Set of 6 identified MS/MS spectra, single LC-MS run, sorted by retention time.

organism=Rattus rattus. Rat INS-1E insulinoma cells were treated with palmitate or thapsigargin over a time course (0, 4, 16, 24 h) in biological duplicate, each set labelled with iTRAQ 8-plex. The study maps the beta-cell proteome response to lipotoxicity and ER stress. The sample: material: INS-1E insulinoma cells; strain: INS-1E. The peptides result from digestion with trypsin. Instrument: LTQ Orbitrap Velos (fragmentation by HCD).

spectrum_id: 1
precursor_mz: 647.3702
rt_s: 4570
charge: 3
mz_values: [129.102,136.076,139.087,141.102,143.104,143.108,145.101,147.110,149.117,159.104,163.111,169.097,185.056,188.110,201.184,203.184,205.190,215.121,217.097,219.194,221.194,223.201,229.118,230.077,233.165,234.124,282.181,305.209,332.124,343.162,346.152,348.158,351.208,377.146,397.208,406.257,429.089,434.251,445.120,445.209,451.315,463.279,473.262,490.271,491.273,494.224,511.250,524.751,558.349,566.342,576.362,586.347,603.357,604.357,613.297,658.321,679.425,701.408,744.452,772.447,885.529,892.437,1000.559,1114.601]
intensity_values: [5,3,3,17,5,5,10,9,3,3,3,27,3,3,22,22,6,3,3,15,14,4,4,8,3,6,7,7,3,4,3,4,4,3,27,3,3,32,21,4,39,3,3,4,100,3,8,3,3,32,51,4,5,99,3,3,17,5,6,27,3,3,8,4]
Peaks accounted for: 491.27 = b2, 604.36 = b3, 576.36 = a3, 451.32 = y1, 434.25 = b1, 566.34 = y2, 169.10 = internal PA, 772.45 = b5, 397.21 = internal PALD, 141.10 = internal PA-CO, 679.43 = y3, 230.08 = internal DN, 1000.56 = b7, 511.25 = internal PALDN, 282.18 = internal IPA, 305.21 = intact tag, 744.45 = a5, 701.41 = b4, 229.12 = internal LD, 586.35 = b3-H2O, 1114.60 = b8, 343.16 = internal LDN, 377.15 = internal DNF, 658.32 = internal PALDNF, 885.53 = b6, 473.26 = b2-H2O, 406.26 = a1, 463.28 = a2
Leading candidate: [+304.2054]-EGIPALDNFLDK[+304.2054] [99%]
PTMs: an iTRAQ 8-plex tag on the N-terminus and an iTRAQ 8-plex tag on K12; Elemental formula: C74[13C]14H142N20[15N]2O26; Error: +0.6 ppm; Bond coverage: 11 of 11; Order not fixed by the main ion series: none

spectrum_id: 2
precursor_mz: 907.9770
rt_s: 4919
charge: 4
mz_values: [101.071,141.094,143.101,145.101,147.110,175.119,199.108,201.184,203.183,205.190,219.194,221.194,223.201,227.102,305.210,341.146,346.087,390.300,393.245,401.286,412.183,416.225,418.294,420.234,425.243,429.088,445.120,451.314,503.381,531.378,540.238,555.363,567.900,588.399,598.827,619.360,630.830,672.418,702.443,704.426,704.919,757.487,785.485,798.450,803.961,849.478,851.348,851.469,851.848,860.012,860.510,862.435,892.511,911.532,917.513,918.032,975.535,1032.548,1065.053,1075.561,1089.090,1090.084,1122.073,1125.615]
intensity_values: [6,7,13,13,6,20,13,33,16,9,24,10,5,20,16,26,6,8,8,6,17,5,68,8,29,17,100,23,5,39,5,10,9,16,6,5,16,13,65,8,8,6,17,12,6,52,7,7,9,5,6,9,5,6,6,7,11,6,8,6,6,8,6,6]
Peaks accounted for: 418.29 = b1, 702.44 = b4, 849.48 = b5, 531.38 = b2, 341.15 = internal PEN, 175.12 = y1, 412.18 = internal PENA, 785.49 = b5-CH4SO, 305.21 = intact tag, 588.40 = b3, 672.42 = y9-CH4SO^2+, 798.45 = y7-CH4SO, 975.54 = y8, 555.36 = y5-CH4SO, 862.44 = y7, 390.30 = a1, 704.92 = y9^2+ M+1, 704.43 = y9^2+, 101.07 = imm Q, 401.29 = y3, 911.53 = y8-CH4SO, 1125.62 = b8-CH4SO, 1075.56 = b7, 346.09 = internal DDD, 503.38 = a2, 619.36 = y5, 540.24 = internal PENAQ
Leading candidate: [+304.2054]-LLGNM[+15.9949]PENAQIDDDLFDK[+304.2054]INEAM[+15.9949]LIR [90%]
PTMs: an iTRAQ 8-plex tag on the N-terminus, oxidation on M5, an iTRAQ 8-plex tag on K18 and oxidation on M23; Elemental formula: C143[13C]14H258N40[15N]2O51S2; Error: +1.4 ppm; Bond coverage: 12 of 25; Source protein: Non-SMC condensin I complex, subunit G (Ncapg, D3ZD72); Residues: 125-150; Order not fixed by the main ion series: P6-E7, N8-D17, N20-E21, A22-M23

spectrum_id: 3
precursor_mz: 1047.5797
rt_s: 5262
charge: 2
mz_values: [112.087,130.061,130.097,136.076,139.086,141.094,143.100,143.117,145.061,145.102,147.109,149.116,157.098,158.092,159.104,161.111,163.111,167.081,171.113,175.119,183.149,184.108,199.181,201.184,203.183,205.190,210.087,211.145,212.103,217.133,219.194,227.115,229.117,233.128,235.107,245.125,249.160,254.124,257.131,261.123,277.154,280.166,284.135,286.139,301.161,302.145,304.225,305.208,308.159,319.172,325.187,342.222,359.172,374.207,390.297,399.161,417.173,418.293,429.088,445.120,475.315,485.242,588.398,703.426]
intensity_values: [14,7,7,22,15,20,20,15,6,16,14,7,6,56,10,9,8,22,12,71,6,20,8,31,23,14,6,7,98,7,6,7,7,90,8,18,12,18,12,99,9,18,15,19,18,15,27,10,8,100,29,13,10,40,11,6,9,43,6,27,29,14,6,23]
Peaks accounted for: 319.17 = y3, 175.12 = y1, 158.09 = y1-NH3, 418.29 = b1, 374.21 = internal LPY, 325.19 = internal PNL, 475.32 = b2, 703.43 = b4, 136.08 = imm Y, 286.14 = internal GLD, 245.13 = y2-NH3, 301.16 = y3-H2O, 302.15 = y3-NH3, 112.09 = imm R-NH3, 390.30 = a1, 359.17 = internal FPN, 305.21 = intact tag, 417.17 = y4-NH3, 588.40 = b3
Leading candidate: [+304.2054]-LGLDFPNLPYLIDGSR [90%]
PTMs: an iTRAQ 8-plex tag on the N-terminus; Elemental formula: C90[13C]7H152N23[15N]O27; Error: -0.7 ppm; Bond coverage: 6 of 15; Order not fixed by the main ion series: F5-D13, G14-S15

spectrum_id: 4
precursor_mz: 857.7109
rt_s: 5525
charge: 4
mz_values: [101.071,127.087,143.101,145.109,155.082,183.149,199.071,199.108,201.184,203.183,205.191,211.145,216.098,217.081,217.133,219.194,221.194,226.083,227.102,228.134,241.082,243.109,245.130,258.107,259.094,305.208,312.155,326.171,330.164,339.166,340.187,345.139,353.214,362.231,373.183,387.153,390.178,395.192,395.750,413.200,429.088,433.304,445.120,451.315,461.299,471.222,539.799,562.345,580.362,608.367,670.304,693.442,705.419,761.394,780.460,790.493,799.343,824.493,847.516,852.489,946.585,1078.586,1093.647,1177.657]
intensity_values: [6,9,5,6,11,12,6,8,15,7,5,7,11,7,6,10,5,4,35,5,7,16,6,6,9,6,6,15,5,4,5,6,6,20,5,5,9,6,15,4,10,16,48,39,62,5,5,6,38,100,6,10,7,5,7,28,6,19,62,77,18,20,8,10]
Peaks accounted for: 608.37 = b3, 852.49 = b5, 461.30 = b2, 847.52 = y5, 451.32 = y1, 580.36 = y2, 227.10 = internal PE, 790.49 = y4, 362.23 = b1, 1078.59 = b7, 824.49 = a5, 946.59 = y6, 433.30 = a2, 243.11 = internal NQ, 395.75 = y4^2+, 326.17 = internal PEV, 183.15 = internal PL-CO, 155.08 = internal GP, 216.10 = internal SQ, 693.44 = y3, 1177.66 = b8, 127.09 = internal GP-CO, 390.18 = internal NQF, 259.09 = internal EE, 1093.65 = y7, 199.11 = internal PE-CO, 217.08 = internal SE, 211.15 = internal PL, 705.42 = b4, 241.08 = internal EE-H2O, 101.07 = imm Q, 305.21 = intact tag, 312.16 = internal ELS-H2O, 245.13 = internal FP, 670.30 = internal PEVSQE, 345.14 = internal SQE, 258.11 = internal QE, 562.35 = y2-H2O, 199.07 = internal SE-H2O, 217.13 = internal FP-CO, 228.13 = internal IN, 330.16 = internal ELS, 471.22 = internal PFPE, 340.19 = internal PLE, 387.15 = internal QEE, 413.20 = internal PEVS
Leading candidate: [+304.2054]-GVFPFPEVSQEELSEINQFVGPLEK[+304.2054] [99%]
PTMs: an iTRAQ 8-plex tag on the N-terminus and an iTRAQ 8-plex tag on K25; Elemental formula: C144[13C]14H243N35[15N]2O47; Error: -0.8 ppm; Bond coverage: 14 of 24; Source protein: Complex I assembly factor ACAD9, mitochondrial (Acad9, B1WC61); Residues: 56-80; Order not fixed by the main ion series: P6-E7, S9-Q18

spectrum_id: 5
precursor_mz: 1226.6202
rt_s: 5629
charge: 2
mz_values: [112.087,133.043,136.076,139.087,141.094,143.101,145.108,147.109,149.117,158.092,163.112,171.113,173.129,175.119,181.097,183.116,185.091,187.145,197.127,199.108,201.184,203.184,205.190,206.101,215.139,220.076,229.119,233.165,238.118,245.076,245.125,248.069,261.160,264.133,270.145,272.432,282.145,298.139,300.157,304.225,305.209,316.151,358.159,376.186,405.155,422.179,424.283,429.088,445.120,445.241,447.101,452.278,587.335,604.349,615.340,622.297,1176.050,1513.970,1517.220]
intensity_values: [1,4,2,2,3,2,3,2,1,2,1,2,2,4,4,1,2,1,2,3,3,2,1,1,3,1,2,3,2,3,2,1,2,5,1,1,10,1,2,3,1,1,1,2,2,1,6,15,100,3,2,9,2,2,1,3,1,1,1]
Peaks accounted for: 452.28 = b1, 424.28 = a1, 133.04 = imm C(cam), 175.12 = y1, 622.30 = y5, 158.09 = y1-NH3, 405.16 = y3-NH3, 136.08 = imm Y, 245.13 = y2-NH3, 615.34 = b2, 112.09 = imm R-NH3, 305.21 = intact tag, 422.18 = y3
Leading candidate: [+304.2054]-FYAPTTIFIDEIDSIC[+57.0215]SR [90%]
PTMs: an iTRAQ 8-plex tag on the N-terminus and carbamidomethylation on C16; Elemental formula: C104[13C]7H170N25[15N]O34S; Error: -1.6 ppm; Bond coverage: 5 of 17; Source protein: Katanin p60 ATPase-containing subunit A-like 1 (Katnal1, Q5XIK7); Residues: 296-313; Order not fixed by the main ion series: A3-D13, S14-I15, C16-S17

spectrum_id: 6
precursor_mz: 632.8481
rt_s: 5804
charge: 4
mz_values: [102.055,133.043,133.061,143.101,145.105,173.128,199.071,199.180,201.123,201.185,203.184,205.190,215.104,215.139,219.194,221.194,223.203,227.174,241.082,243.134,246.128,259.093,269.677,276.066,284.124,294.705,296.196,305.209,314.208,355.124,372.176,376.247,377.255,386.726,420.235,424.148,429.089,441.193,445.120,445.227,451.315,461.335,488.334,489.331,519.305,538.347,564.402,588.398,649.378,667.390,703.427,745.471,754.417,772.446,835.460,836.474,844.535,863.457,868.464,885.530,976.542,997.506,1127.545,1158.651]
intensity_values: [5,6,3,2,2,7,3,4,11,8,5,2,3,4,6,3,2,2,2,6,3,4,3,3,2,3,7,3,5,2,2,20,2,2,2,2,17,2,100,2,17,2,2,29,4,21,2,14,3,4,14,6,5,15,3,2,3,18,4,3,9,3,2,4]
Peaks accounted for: 489.33 = b2, 538.35 = y2, 376.25 = b1, 863.46 = b5, 451.32 = y1, 703.43 = b4, 588.40 = b3, 976.54 = b6, 296.20 = internal IIS-H2O, 133.04 = imm C(cam), 754.42 = y4, 102.06 = imm E, 314.21 = internal IIS, 1158.65 = b8-H2O, 667.39 = y3, 868.46 = y5, 835.46 = a5, 997.51 = y6, 649.38 = y3-H2O, 305.21 = intact tag, 269.68 = y2^2+, 372.18 = internal IEE, 461.34 = a2, 377.26 = b1 M+1, 836.47 = a5 M+1
Leading candidate: [+304.2054]-AIVDC[+57.0215]IISIIEENSESK[+304.2054] [99%]
PTMs: an iTRAQ 8-plex tag on the N-terminus, carbamidomethylation on C5 and an iTRAQ 8-plex tag on K17; Elemental formula: C95[13C]14H186N26[15N]2O37S; Error: -1.3 ppm; Bond coverage: 12 of 16; Source protein: Coatomer subunit gamma-1 (Copg1, Q4AEF8); Residues: 416-432; Order not fixed by the main ion series: I7-E11